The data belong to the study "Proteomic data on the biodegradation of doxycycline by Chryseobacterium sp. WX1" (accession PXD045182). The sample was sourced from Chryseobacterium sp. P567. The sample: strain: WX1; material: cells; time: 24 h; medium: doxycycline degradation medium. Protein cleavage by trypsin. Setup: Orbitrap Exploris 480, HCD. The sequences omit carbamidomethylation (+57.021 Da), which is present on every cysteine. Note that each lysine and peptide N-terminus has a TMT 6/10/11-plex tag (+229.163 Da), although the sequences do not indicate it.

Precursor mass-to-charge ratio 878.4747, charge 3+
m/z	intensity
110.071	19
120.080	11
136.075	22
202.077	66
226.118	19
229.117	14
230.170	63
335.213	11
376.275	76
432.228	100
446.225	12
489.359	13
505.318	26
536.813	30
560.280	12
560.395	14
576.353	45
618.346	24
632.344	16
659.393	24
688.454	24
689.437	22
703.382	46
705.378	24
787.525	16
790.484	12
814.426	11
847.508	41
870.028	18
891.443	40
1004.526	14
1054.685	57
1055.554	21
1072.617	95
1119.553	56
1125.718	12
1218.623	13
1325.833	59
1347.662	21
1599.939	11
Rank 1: QM[Oxidation]LSGELDVELTPQGTLAEK [0.99]
Modifications: oxidation on M2 | Molecular formula: C108[13C]8H195N25[15N]2O39S | Share of listed intensity explained: 53% | Protein: CoA transferase subunit A (EU348_08690, A0A411DLU1) | Protein positions: 88-107 | Order not fixed by the main ion series: Q1-L3, G5-E6, L11-T12, P13-Q14
Peak labels:
ion	m/z
internal PQ	226.118
internal LD	229.117
cleaved tag	230.170
y1	376.275
y2	505.318
y8++	536.813
y3	576.353
b3	618.346
y4	689.437
b4	705.378
y5	790.484
y6	847.508
b6	891.443
b7	1004.526
b8-CH4SO	1055.554
y8	1072.617
b8	1119.553
b9	1218.623
b10	1347.662